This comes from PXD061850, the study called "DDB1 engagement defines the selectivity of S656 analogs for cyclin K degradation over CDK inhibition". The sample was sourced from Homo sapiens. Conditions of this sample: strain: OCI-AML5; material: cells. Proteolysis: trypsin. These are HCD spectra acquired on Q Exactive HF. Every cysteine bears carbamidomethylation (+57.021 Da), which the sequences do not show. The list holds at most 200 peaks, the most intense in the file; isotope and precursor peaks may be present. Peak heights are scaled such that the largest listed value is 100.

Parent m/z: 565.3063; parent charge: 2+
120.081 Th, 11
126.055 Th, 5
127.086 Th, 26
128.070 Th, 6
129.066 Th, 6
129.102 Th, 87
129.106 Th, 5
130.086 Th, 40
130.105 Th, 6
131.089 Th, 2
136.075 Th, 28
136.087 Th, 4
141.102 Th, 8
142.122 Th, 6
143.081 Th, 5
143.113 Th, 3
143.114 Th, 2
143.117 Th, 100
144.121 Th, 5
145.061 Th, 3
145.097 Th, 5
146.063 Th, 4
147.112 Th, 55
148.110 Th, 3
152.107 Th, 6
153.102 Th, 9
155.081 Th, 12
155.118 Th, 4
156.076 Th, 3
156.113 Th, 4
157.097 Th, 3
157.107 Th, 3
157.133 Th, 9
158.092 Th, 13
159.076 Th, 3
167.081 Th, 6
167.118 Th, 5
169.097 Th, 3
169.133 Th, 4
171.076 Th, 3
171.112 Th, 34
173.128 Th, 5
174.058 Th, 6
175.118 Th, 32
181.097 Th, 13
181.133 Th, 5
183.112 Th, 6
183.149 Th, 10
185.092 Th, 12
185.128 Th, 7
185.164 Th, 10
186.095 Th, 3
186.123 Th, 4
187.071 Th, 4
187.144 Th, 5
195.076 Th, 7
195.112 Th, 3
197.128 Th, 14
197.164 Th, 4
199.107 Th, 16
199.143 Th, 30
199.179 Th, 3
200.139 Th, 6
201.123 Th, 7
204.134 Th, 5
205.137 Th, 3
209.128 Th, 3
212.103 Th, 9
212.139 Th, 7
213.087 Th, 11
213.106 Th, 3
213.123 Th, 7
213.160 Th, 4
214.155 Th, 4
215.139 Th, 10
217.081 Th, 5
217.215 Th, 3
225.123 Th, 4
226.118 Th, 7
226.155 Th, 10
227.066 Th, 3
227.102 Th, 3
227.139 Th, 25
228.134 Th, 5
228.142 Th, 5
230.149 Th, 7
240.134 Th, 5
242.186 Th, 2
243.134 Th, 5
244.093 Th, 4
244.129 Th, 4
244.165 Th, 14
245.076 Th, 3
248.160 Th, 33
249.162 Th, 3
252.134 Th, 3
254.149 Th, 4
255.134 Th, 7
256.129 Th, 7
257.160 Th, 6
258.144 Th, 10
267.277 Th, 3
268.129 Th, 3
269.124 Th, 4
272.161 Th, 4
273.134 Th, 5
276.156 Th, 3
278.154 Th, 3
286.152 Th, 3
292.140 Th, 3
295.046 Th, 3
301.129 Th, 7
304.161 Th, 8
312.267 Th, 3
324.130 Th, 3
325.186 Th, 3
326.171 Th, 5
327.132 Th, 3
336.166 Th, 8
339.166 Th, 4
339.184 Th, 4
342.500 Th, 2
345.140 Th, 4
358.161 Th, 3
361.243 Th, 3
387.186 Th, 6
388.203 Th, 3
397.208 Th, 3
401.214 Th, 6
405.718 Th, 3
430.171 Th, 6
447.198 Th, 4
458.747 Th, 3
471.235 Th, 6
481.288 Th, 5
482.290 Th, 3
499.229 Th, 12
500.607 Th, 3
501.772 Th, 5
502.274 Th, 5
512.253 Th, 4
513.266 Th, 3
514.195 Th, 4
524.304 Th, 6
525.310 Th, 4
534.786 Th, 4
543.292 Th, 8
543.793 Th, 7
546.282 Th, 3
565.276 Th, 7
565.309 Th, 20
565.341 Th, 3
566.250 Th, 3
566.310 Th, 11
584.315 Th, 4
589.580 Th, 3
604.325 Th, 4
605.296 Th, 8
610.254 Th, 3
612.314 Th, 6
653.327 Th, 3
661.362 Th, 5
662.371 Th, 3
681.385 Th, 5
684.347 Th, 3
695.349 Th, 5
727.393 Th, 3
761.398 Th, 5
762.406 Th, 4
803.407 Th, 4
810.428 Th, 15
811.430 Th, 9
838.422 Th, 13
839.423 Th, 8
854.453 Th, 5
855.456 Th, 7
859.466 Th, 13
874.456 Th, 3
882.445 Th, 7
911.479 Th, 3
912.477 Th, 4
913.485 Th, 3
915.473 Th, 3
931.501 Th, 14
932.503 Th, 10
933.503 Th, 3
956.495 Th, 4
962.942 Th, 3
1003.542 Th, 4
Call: (+26.02)-TAGLRPMETK, 90%
Mods: an acetaldehyde adduct on the N-terminus
Calculated mass: 1128.5961 Da
Precursor error: +1.7 ppm
Matched intensity: 26%
Backbone bonds with an ion: 7 of 9
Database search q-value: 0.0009
Protein's organism: Homo sapiens
Measured neutral mass: 1128.598 Da
Residues whose order the peaks leave open: P6-E8
Labelled peaks: b1 = 128.07, y1-H2O = 129.10, y1-NH3 = 130.09, y1-H2O M+1 = 130.11, y1-NH3 M+1 = 131.09, y1 = 147.11, a2 = 171.11, b2-H2O = 181.10, b2 = 199.11, a3 = 228.13, y2-H2O = 230.15, y2 = 248.16, y2 M+1 = 249.16, b3 = 256.13, y9++ = 501.77, y9++ M+1 = 502.27, y5 = 605.30, y6 = 761.40, y6 M+1 = 762.41, a8 = 854.45, b8 = 882.45, y8 = 931.50, y8 M+1 = 932.50, y8 M+2 = 933.50